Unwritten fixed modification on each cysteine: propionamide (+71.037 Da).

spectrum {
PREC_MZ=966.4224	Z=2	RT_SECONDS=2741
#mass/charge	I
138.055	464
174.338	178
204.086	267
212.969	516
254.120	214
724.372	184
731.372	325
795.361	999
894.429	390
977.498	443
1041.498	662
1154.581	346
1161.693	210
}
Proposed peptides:
1) GEEGEM[Oxidation]ELFVSTQNAM[Oxidation]K, 90%
Modifications: oxidation on M6 and oxidation on M16
Calculated monoisotopic mass: 1930.8288 Da
Mass error: +0.7 ppm
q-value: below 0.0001
From protein: Xanthine dehydrogenase/oxidase (XDH, P80457)
Protein positions: 755-771
Protein's organism: Bos taurus
Observed mass: 1930.830 Da
Assigned peaks:
- y7-CH4SO, 731.372
- y7, 795.361
- y8, 894.429
- y9, 1041.498
- y10, 1154.581

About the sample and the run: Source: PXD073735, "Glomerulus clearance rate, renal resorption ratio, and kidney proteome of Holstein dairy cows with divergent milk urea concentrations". Biological source: Bos taurus. Experimental condition: strain: German Holstein; material: kidney cortex and medulla; medium: total mixed ration, 15% crude protein. Proteolytic enzyme: trypsin. These spectra were measured on Q Exactive HF.